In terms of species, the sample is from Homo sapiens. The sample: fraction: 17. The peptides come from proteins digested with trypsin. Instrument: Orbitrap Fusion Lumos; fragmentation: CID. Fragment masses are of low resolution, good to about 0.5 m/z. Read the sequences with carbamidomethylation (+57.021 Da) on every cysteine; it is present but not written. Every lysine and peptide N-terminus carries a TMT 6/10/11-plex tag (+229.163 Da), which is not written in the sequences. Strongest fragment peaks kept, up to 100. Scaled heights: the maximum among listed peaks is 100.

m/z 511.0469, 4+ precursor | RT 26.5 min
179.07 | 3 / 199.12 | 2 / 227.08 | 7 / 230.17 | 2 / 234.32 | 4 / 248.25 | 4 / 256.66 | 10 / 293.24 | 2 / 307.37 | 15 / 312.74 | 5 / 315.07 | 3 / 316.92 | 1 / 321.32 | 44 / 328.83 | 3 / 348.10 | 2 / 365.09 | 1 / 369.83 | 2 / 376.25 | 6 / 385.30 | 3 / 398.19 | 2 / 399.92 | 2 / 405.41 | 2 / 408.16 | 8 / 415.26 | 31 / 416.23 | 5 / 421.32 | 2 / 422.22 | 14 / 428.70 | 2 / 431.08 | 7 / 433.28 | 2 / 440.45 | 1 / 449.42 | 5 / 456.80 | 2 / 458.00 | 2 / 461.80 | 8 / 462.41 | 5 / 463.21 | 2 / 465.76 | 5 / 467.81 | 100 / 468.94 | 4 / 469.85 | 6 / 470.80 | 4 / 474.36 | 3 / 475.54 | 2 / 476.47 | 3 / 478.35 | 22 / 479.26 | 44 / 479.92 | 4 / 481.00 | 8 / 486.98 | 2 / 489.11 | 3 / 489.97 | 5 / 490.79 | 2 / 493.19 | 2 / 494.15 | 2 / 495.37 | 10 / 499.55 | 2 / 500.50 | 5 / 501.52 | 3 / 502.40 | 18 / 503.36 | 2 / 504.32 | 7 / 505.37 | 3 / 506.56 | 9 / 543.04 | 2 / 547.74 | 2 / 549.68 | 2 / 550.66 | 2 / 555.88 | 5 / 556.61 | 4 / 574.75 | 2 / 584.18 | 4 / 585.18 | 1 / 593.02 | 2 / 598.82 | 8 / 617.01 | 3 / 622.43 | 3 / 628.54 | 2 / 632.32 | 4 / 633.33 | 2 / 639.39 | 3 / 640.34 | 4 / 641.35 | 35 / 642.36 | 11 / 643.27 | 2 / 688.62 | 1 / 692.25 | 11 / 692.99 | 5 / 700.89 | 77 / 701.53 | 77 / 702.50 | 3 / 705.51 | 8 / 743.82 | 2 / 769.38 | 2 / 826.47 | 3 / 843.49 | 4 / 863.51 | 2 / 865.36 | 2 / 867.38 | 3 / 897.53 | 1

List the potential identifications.
GQPEPAKDQQQK
Conf.: very strong

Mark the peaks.
376.25 y1; 504.32 y2; 700.89 y8^2; 467.81 y8^3; 415.26 b2; 256.66 b3^2; 321.32 b4^2; 461.80 y8-H2O^3; 495.37 b3-NH3; 641.35 b4 or b8^2; 692.25 y8-H2O^2 or y8-NH3^2; 506.56 precursor-H2O^4; 416.23 b2 13C

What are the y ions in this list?
y1, y2 and y8.

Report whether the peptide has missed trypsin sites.
Missed cleavages: 1; C-terminal to K7.

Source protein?
RNA-binding protein 28 (RBM28, Q9NW13), residues 611 to 622.